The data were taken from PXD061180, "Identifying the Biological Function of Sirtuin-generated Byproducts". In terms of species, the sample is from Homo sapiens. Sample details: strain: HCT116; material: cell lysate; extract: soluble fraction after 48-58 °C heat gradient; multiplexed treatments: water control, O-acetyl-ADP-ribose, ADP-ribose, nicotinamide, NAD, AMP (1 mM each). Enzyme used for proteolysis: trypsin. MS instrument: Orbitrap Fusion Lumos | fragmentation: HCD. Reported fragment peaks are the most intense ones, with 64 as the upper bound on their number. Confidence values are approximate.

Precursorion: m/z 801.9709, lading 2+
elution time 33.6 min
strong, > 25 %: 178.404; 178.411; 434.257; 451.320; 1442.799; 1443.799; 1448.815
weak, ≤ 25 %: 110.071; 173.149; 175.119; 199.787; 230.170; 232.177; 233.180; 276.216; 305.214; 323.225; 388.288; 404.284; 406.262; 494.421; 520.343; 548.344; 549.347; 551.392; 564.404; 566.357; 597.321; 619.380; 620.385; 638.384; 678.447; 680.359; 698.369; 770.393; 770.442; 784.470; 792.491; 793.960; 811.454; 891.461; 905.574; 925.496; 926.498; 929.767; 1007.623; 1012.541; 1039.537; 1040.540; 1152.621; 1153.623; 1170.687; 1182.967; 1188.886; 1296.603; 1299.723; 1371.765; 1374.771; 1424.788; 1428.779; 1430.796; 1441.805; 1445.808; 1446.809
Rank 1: [+304.2071]-EYTINNLK[+304.2071], 0.99
Molecular formula: C60[13C]14H121N13[15N]4O21; Mass error: -0.1 ppm; Explained intensity: 24%; Bonds covered: 7 of 7; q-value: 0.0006; Protein: Hydroxyacylglutathione hydrolase, mitochondrial (HAGH, Q16775); Observed mass: 1601.927 Da; Cleavage: one end was not made by the enzyme; Stretches of unproven order: none
Fragment assignments: {"305.214": "intact tag", "406.262": "a1", "434.257": "b1", "451.320": "y1", "564.404": "y2", "597.321": "b2", "678.447": "y3", "680.359": "b3-H2O", "698.369": "b3", "792.491": "y4", "811.454": "b4", "905.574": "y5", "925.496": "b5", "1039.537": "b6", "1152.621": "b7"}